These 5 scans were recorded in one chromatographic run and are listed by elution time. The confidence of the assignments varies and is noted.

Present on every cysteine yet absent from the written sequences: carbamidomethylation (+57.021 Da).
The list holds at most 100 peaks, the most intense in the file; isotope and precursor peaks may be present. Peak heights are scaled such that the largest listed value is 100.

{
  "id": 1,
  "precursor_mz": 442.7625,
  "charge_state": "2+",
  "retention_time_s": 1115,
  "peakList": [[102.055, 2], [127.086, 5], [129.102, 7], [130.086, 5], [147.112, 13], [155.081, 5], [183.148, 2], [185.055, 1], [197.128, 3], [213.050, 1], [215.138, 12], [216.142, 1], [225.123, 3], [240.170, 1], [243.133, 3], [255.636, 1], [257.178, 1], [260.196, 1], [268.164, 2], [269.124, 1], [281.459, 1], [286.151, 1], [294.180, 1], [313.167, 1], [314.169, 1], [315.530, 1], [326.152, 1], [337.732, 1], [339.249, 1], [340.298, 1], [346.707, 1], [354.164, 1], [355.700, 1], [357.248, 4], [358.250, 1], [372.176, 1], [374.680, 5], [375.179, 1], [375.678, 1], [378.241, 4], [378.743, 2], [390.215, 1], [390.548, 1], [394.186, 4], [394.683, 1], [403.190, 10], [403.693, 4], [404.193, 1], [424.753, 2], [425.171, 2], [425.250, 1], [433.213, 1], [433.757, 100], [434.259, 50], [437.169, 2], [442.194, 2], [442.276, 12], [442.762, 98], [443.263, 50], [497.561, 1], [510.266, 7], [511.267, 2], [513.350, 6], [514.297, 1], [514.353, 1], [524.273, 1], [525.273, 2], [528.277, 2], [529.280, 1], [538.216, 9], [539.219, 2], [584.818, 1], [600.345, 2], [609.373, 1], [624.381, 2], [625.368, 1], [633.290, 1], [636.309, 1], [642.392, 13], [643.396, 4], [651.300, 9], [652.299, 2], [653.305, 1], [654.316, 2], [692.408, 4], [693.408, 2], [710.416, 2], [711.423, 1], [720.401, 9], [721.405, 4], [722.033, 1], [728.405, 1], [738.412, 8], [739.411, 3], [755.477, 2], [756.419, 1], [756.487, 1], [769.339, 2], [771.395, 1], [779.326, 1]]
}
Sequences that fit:
  ELERPIK (0.99)
Peak annotations:
147.112 → y1
260.196 → y2
357.248 → y3
513.350 → y4
257.178 → y4++
642.392 → y5
755.477 → y6
378.241 → y6++
243.133 → b2
372.176 → b3
528.277 → b4
313.167 → b5++
738.412 → b6
129.102 → y1-H2O
130.086 → y1-NH3
624.381 → y5-H2O
625.368 → y5-NH3
225.123 → b2-H2O
354.164 → b3-H2O
510.266 → b4-H2O
255.636 → b4-H2O++
720.401 → b6-H2O
102.055 → a1
215.138 → a2
710.416 → a6
433.757 → precursor-H2O++
442.762 → precursor++
286.151 → internal ER
216.142 → a2 isotope
358.250 → y3 isotope
378.743 → y6++ isotope
434.259 → precursor-H2O++ isotope
443.263 → precursor++ isotope
511.267 → b4-H2O isotope
514.353 → y4 isotope
529.280 → b4 isotope
643.396 → y5 isotope
711.423 → a6 isotope
721.405 → b6-H2O isotope
739.411 → b6 isotope
756.487 → y6 isotope

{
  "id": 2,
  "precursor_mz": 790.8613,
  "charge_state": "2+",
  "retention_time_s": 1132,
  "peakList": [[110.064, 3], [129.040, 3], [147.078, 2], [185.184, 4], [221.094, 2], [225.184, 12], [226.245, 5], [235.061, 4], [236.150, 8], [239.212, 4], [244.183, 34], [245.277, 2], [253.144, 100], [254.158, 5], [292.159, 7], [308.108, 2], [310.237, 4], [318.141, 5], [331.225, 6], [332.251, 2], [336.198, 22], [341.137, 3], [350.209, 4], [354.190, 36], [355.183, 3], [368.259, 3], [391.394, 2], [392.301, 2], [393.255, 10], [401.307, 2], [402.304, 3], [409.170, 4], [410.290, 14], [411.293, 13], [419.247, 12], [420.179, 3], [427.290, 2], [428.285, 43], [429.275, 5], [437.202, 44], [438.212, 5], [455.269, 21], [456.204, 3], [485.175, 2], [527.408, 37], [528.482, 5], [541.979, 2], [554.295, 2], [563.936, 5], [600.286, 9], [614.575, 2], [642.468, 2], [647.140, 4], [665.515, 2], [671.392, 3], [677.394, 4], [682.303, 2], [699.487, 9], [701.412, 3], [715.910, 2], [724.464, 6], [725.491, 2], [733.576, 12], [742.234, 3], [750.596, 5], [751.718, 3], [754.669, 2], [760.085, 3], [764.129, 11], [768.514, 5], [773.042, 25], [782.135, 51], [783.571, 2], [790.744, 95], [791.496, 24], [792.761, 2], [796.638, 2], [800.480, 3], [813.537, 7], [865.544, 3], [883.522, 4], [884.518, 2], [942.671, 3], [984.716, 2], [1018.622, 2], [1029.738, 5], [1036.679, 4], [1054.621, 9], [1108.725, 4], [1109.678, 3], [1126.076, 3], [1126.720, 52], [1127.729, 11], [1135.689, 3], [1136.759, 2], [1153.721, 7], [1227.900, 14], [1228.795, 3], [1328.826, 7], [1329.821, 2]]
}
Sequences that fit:
  DHTTPSENGDVPSPK (0.60)
Peak annotations: nothing assigned

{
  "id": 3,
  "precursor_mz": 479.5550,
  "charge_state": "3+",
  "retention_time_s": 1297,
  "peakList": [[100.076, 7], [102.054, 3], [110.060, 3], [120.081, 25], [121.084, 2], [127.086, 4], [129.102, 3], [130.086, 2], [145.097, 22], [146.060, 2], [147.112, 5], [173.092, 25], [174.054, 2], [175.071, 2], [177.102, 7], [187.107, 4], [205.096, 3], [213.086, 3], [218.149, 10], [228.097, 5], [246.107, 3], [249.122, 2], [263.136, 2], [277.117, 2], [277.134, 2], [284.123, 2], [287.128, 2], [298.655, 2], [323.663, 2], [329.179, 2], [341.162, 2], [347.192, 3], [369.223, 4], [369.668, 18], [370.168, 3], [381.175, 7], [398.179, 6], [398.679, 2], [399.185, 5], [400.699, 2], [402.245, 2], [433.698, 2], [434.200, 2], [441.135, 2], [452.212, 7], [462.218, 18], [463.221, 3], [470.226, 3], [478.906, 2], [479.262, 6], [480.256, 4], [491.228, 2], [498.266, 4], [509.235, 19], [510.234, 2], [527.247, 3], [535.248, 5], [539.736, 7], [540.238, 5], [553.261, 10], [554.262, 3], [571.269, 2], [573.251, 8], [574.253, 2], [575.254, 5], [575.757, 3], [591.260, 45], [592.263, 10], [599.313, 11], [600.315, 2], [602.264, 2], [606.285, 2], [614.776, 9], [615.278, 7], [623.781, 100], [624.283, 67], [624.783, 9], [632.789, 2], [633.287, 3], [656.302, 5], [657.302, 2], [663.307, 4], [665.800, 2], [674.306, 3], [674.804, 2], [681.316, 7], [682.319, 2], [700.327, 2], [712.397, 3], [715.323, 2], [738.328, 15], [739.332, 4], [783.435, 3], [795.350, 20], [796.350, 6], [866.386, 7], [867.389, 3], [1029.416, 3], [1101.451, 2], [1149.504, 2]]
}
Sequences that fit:
  ATPATEAGFEDEAK (0.99)
Peak annotations:
147.112 → y1
218.149 → y2
347.192 → y3
462.218 → y4
591.260 → y5
738.328 → y6
369.668 → y6++
795.350 → y7
398.179 → y7++
866.386 → y8
433.698 → y8++
632.789 → y12++
173.092 → b2
571.269 → b6
129.102 → y1-H2O
130.086 → y1-NH3
329.179 → y3-H2O
573.251 → y5-H2O
287.128 → y5-H2O++
539.736 → y10-H2O++
1149.504 → y11-H2O
575.254 → y11-H2O++
623.781 → y12-H2O++
674.306 → y13-H2O++
553.261 → b6-H2O
681.316 → b8-H2O
145.097 → a2
177.102 → internal GF-CO
205.096 → internal GF
249.122 → internal FE-CO
277.117 → internal FE
399.185 → internal PATE
470.226 → internal PATEA
527.247 → internal PATEAG
102.054 → Imm-E
120.081 → Imm-F
121.084 → Imm-F isotope
370.168 → y6++ isotope
398.679 → y7++ isotope
434.200 → y8++ isotope
463.221 → y4 isotope
540.238 → y10-H2O++ isotope
554.262 → b6-H2O isotope
574.253 → y5-H2O isotope
575.757 → y11-H2O++ isotope
592.263 → y5 isotope
624.283 → y12-H2O++ isotope
624.783 → y12-H2O++ 2nd isotope
633.287 → y12++ isotope
674.804 → y13-H2O++ isotope
682.319 → b8-H2O isotope
739.332 → y6 isotope
796.350 → y7 isotope
867.389 → y8 isotope

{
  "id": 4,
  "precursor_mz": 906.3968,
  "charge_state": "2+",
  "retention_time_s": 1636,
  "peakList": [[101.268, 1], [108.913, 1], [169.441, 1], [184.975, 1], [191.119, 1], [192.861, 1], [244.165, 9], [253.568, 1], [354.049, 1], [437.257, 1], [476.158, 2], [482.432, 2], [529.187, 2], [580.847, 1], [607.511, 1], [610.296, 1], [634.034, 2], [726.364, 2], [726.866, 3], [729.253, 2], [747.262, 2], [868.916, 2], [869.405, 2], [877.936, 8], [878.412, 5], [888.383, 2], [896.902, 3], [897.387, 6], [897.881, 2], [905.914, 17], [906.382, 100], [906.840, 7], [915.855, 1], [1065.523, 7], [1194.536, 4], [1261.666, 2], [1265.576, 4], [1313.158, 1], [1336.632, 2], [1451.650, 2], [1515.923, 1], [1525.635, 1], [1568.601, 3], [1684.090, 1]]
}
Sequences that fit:
  EGSSDAAESTNYNEIPK (0.90)
Peak annotations:
244.165 → y2
1065.523 → y9
1194.536 → y10
1265.576 → y11
1336.632 → y12
1451.650 → y13
476.158 → b5
747.262 → b8
1568.601 → b15
529.187 → b6-H2O
729.253 → b8-H2O
897.387 → precursor-H2O++
897.881 → precursor-H2O++ isotope

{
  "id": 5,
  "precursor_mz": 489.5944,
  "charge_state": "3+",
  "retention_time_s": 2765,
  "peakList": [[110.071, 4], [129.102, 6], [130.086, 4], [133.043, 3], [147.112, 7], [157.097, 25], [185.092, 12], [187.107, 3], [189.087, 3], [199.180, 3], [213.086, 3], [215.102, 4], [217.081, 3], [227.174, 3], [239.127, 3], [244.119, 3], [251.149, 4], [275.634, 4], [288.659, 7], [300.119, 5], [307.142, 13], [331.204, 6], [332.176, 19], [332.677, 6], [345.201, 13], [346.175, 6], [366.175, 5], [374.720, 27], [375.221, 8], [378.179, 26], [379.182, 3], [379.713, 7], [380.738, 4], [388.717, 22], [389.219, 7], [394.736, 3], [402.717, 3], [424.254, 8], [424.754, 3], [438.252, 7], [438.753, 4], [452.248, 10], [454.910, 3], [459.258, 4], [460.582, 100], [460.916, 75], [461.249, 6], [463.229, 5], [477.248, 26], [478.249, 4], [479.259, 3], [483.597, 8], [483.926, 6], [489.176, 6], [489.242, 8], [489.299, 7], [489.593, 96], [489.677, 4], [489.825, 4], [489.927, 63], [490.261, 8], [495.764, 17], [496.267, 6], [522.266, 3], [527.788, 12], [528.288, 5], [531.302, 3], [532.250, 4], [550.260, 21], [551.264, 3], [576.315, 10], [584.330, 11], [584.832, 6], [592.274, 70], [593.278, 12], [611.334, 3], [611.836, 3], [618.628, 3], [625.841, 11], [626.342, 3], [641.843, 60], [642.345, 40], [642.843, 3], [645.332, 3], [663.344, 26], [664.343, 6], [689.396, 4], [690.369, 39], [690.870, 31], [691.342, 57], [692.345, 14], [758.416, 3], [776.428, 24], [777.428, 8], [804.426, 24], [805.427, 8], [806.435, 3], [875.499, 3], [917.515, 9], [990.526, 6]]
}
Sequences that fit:
  SPDLHLLVDVACK (0.99)
Peak annotations:
147.112 → y1
307.142 → y2
378.179 → y3
477.248 → y4
239.127 → y4++
592.274 → y5
691.342 → y6
346.175 → y6++
804.426 → y7
402.717 → y7++
917.515 → y8
459.258 → y8++
527.788 → y9++
584.330 → y10++
641.843 → y11++
690.369 → y12++
460.582 → y12+++
185.092 → b2
300.119 → b3
550.260 → b5
275.634 → b5++
663.344 → b6
332.176 → b6++
776.428 → b7
388.717 → b7++
875.499 → b8
438.252 → b8++
990.526 → b9
495.764 → b9++
129.102 → y1-H2O
130.086 → y1-NH3
532.250 → b5-H2O
645.332 → b6-H2O
758.416 → b7-H2O
379.713 → b7-H2O++
157.097 → a2
522.266 → a5
489.593 → precursor+++
187.107 → internal VD-CO
199.180 → internal LL-CO
213.086 → internal PD
215.102 → internal VD
227.174 → internal LL
251.149 → internal LH
366.175 → internal DLH
463.229 → internal PDLH
479.259 → internal DLHL
576.315 → internal PDLHL
689.396 → internal PDLHLL
110.071 → Imm-H
133.043 → Imm-C(cam)
332.677 → b6++ isotope
379.182 → y3 isotope
389.219 → b7++ isotope
438.753 → b8++ isotope
460.916 → y12+++ isotope
461.249 → y12+++ 2nd isotope
478.249 → y4 isotope
489.927 → precursor+++ isotope
490.261 → precursor+++ 2nd isotope
496.267 → b9++ isotope
528.288 → y9++ isotope
551.264 → b5 isotope
584.832 → y10++ isotope
593.278 → y5 isotope
642.345 → y11++ isotope
642.843 → y11++ 2nd isotope
664.343 → b6 isotope
690.870 → y12++ isotope
692.345 → y6 isotope
777.428 → b7 isotope
805.427 → y7 isotope
806.435 → y7 2nd isotope

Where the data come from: Recorded for this sample: run type: standard. Acquired with HCD fragmentation. Source: synthetic peptides.